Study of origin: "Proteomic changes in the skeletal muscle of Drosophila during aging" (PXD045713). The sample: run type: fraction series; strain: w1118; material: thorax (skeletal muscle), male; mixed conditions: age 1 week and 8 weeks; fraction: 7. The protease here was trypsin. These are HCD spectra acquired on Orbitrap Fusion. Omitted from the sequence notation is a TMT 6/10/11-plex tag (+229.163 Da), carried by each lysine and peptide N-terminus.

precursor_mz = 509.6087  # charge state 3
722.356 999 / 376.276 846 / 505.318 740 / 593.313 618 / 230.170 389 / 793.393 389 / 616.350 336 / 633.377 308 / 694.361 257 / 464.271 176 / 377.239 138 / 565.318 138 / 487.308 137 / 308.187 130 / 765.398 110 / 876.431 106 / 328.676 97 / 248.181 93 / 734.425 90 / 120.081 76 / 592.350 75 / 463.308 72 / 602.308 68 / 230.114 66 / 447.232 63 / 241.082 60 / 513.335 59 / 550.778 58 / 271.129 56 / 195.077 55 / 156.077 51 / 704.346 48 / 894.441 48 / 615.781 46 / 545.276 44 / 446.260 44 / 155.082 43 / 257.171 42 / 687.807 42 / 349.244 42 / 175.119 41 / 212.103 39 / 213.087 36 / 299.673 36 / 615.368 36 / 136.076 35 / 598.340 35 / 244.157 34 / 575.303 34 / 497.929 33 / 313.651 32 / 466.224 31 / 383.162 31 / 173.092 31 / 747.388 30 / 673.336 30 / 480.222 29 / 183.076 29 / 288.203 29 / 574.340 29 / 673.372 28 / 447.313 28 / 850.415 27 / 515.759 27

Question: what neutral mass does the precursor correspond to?
The expression (m/z − 1.00728) × 3 evaluates to 1525.804 Da.

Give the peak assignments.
{"376.276": "y1 +K", "505.318": "y2 +E", "633.377": "y3 +Q", "734.425": "y4 +T", "377.239": "b1 +F", "464.271": "b2 +S", "593.313": "b3 +E", "722.356": "b4 +E", "793.393": "b5 +A", "894.441": "b6 +T", "487.308": "y2-H2O", "244.157": "y2-H2O++", "615.368": "y3-H2O", "616.350": "y3-NH3", "308.187": "y3-H2O++", "446.260": "b2-H2O", "575.303": "b3-H2O", "704.346": "b4-H2O", "876.431": "b6-H2O", "349.244": "a1", "565.318": "a3", "694.361": "a4", "765.398": "a5", "155.082": "int(AT-H2O)", "173.092": "int(AT)", "212.103": "int(TQ-H2O)", "230.114": "int(TQ)", "120.081": "imm. F", "230.170": "whole tag"}

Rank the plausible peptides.
FSEEATQEK
Estimated probability: 0.99

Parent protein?
Protein lap4 (scrib, Q7KRY7), residues 450 to 458 (other genes whose proteins hold it: 1).

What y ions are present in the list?
y1, y2, y3 and y4.

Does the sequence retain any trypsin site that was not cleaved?
None present.

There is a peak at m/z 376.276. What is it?
The peak at m/z 376.276 belongs to y1, i.e. the last residue (K), charge 1+.